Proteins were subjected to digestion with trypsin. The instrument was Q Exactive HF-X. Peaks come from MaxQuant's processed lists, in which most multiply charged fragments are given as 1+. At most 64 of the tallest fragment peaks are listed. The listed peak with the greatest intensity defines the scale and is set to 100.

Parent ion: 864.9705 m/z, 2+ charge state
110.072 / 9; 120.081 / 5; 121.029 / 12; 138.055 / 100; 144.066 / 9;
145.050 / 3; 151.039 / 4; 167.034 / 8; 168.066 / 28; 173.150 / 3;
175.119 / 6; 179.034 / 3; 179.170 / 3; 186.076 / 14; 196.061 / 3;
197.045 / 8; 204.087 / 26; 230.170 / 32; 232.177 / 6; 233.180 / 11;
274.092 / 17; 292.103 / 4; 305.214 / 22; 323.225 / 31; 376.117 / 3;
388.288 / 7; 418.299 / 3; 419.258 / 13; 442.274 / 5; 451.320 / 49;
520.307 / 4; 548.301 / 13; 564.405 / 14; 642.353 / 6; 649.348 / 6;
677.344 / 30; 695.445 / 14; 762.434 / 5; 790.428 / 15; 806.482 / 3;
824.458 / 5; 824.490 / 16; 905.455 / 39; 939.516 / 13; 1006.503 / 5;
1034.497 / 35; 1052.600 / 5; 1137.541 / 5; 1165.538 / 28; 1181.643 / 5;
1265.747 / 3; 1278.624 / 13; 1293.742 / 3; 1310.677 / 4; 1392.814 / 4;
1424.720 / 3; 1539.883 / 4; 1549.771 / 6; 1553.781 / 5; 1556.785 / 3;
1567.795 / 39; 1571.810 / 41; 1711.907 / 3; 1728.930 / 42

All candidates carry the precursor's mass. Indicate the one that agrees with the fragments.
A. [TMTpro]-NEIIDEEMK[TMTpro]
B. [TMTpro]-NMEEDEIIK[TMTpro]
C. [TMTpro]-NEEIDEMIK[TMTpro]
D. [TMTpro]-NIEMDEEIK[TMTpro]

[TMTpro]-NEEIDEMIK[TMTpro], listed as C. Matched b and y fragment ions: 6 for A, 6 for B, 16 for C and 6 for D.

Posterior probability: 99%
Ion assignments: cleaved tag 305.214 | int. DEM 376.117 | b1 419.258 | y1 451.320 | a2 520.307 | b2 548.301 | y2 564.405 | a3 649.348 | b3 677.344 | y3 695.445 | a4 762.434 | b4 790.428 | y4-H2O 806.482 | y4 824.490 | b5 905.455 | y5 939.516 | a6 1006.503 | b6 1034.497 | y6 1052.600 | a7 1137.541 | b7 1165.538 | y7 1181.643 | b8 1278.624 | y8 1310.677 | parent 1728.930